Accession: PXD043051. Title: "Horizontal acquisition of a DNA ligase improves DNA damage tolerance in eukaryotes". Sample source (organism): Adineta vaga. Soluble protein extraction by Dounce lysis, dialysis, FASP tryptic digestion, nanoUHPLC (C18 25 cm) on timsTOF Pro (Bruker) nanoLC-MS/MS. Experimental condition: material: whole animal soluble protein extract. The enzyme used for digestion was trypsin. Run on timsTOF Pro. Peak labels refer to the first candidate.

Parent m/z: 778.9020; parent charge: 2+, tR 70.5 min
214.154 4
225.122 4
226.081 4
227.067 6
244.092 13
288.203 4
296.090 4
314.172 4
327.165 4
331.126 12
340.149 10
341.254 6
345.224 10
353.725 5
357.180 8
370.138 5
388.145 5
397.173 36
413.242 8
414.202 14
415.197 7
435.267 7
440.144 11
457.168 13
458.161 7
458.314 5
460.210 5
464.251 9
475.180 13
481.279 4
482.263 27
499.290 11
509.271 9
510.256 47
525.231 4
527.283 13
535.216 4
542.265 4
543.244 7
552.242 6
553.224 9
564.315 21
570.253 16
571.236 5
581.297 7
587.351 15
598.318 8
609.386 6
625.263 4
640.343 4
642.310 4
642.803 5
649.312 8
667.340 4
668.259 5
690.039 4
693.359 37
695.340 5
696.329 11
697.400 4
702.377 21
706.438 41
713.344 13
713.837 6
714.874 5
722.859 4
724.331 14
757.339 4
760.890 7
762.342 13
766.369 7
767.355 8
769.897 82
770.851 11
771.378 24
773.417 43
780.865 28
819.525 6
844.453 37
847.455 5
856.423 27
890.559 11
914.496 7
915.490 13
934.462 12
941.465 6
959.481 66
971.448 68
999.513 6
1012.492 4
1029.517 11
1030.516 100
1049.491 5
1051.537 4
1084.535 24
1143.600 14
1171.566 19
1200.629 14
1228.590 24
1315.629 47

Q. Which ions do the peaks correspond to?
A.
| m/z | ion |
|---|---|
| 288.203 | y2 |
| 345.224 | y3 |
| 458.314 | y4 |
| 587.351 | y5 |
| 702.377 | y6 |
| 773.417 | y7 |
| 844.453 | y8 |
| 959.481 | y9 |
| 1030.516 | y10 |
| 1143.600 | y11 |
| 1200.629 | y12 |
| 714.874 | y14²⁺ |
| 357.180 | b3 |
| 414.202 | b4 |
| 527.283 | b5 |
| 598.318 | b6 |
| 713.344 | b7 |
| 941.465 | y9-H2O |
| 225.122 | b2-NH3 |
| 340.149 | b3-NH3 |
| 397.173 | b4-NH3 |
| 509.271 | b5-H2O |
| 510.256 | b5-NH3 |
| 581.297 | b6-NH3 |
| 695.340 | b7-H2O |
| 696.329 | b7-NH3 |
| 766.369 | b8-H2O |
| 767.355 | b8-NH3 |
| 214.154 | a2 |
| 499.290 | a5 |
| 769.897 | precursor-H2O²⁺ |
| 413.242 | internal-EIGI |

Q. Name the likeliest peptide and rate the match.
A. QLDGLADAADEIGIR (99%)